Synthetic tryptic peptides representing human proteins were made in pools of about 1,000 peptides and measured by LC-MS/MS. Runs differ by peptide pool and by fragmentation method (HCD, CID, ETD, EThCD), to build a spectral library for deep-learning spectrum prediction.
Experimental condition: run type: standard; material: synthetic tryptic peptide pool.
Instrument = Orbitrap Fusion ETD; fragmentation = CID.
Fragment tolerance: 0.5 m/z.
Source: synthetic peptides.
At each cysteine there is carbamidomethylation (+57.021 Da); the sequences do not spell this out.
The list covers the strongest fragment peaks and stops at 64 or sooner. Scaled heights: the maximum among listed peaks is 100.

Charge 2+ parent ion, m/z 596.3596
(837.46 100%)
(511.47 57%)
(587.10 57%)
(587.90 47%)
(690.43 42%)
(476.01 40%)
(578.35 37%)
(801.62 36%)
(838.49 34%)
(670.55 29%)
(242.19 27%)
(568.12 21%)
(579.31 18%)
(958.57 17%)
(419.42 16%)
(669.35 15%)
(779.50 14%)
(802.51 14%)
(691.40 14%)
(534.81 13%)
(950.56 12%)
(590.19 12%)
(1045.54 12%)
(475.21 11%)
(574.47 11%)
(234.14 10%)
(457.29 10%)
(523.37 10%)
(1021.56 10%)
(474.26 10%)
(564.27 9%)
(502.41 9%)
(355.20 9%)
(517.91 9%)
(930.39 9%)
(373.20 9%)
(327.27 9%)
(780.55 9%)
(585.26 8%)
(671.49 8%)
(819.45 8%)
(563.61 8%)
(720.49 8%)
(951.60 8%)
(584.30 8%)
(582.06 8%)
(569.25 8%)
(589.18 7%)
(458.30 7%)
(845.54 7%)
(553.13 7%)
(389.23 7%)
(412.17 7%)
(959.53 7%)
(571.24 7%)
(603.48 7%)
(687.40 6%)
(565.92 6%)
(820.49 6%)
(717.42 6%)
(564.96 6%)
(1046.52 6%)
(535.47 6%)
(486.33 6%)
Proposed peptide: GLAIFSKQISK
Certainty: very strong
Other candidates: -
Elemental formula: C55H94N14O15; Monoisotopic mass: 1190.7023 Da; Error: +2.0 ppm; Share of listed intensity explained: 59%; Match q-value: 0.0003; Cleavage: one end was not made by the enzyme
Ions assigned:
y2 234.14
b3 242.19
a4 327.27
b4 355.20
y7++ 419.42
y4-H2O 457.29
a5 474.26
y4 475.21
y8++ 476.01
b5 or y9-H2O++ 502.41
y9++ 511.47
b10++ 523.37
y10++ 568.12
b6-H2O 571.24
precursor-H2O++ 587.10
y5 603.48
y6 690.43
y6 iso1 691.40
b7 717.42
y7-H2O 819.45
y7 837.46
y7 iso1 838.49
b8 845.54
y8 950.56
y8 iso1 951.60
b9 958.57
b9 iso1 959.53
y9 1021.56
b10 1045.54
b10 iso1 1046.52